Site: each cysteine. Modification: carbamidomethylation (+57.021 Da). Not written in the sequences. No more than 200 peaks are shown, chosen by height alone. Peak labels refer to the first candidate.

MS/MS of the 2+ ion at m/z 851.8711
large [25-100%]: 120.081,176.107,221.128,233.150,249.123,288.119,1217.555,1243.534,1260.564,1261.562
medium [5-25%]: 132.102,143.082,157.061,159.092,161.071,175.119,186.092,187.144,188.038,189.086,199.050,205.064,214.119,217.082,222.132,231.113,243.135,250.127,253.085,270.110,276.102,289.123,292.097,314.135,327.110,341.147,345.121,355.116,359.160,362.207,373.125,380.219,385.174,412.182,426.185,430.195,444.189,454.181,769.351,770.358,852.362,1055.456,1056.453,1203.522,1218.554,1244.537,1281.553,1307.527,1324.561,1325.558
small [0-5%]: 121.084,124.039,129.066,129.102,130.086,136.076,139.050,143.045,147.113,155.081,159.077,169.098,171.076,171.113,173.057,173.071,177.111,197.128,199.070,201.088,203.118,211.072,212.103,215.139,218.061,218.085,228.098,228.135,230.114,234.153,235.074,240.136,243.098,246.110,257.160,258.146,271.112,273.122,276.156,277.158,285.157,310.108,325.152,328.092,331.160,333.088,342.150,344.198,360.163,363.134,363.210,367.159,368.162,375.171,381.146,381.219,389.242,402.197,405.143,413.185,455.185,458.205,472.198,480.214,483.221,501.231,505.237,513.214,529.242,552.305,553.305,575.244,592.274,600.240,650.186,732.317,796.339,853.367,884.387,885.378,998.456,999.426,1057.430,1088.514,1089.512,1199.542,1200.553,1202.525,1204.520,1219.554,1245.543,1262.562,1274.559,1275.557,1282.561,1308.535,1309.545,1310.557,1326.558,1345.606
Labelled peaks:
mz,ion
147.11,y1 +K
276.16,y2 +E
389.24,y3 +L
552.31,y4 +Y
769.35,y6 +GC
884.39,y7 +D
1055.46,y9 +GN
1202.53,y10 +F
217.08,b2 +SE
288.12,b3 +A
359.16,b4 +A
430.20,b5 +A
501.23,b6 +A
129.10,y1-H2O
130.09,y1-NH3
258.15,y2-H2O
199.07,b2-H2O
270.11,b3-H2O
341.15,b4-H2O
412.18,b5-H2O
483.22,b6-H2O
189.09,a2
331.16,a4
402.20,a5
120.08,immonium F
136.08,immonium Y
121.08,immonium F iso1
218.09,b2 iso1
271.11,b3-H2O iso1
289.12,b3 iso1
342.15,b4-H2O iso1
360.16,b4 iso1
413.19,b5-H2O iso1
770.36,y6 iso1
Proposed sequence: SEAAAAFGNDGCYLEK (confidence 0.99)
Modified residues: only the fixed ones
Molecular formula: C72H107N19O27S
Mass error: -1.6 ppm
Bond coverage: 12 of 15
Neutral mass: 1701.728 Da
Residues the ladder does not order: S1-E2, G8-N9, G11-C12

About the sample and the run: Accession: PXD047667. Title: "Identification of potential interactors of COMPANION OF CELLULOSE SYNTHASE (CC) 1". Source organism: Arabidopsis thaliana. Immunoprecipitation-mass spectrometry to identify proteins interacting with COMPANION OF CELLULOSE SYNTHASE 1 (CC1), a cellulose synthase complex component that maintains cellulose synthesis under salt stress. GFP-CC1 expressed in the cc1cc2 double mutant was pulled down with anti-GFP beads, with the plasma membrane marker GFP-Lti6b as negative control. 10-day liquid-grown seedlings; microsomal fraction, GFP-Trap agarose immunoprecipitation, on-bead trypsin digestion, C18 desalting; LC-MS/MS on Q Exactive HF. Sample conditions: material: seedlings; time: 10 days growth; medium: liquid half-strength Murashige and Skoog with 1% sucrose; extract: microsomal fraction, anti-GFP immunoprecipitation. Protease used: trypsin. Spectra were acquired by HCD fragmentation; the instrument was Q Exactive HF.